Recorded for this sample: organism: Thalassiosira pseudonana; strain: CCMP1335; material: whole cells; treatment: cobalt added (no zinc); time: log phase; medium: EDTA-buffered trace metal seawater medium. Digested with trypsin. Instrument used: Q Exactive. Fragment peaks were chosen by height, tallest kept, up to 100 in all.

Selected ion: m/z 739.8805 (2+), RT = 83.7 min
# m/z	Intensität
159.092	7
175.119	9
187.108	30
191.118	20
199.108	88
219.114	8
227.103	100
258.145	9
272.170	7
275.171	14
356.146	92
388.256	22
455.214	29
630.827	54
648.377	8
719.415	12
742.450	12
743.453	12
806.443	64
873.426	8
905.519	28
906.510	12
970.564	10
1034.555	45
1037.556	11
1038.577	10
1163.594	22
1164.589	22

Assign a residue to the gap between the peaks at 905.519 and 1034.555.
The spacing comes out at 129.036. That corresponds to glutamate (E), residue mass 129.043.

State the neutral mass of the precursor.
Subtract 1.00728 from the m/z and multiply the result by 2: 1477.746 Da.

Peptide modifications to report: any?
Yes. What should be reported: oxidation on M9.

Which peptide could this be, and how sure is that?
{"FAPEEVSAM(ox)ILQK": "very strong"}

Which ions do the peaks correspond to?
275.171 (y2), 388.256 (y3), 648.377 (y5), 719.415 (y6), 806.443 (y7), 905.519 (y8), 1034.555 (y9), 1163.594 (y10), 630.827 (y11²⁺), 219.114 (b2), 258.145 (y2-NH3), 742.450 (y7-CH4SO), 970.564 (y9-CH4SO), 191.118 (a2), 356.146 (internal-PEE), 455.214 (internal-PEEV), 1164.589 (y10 13C)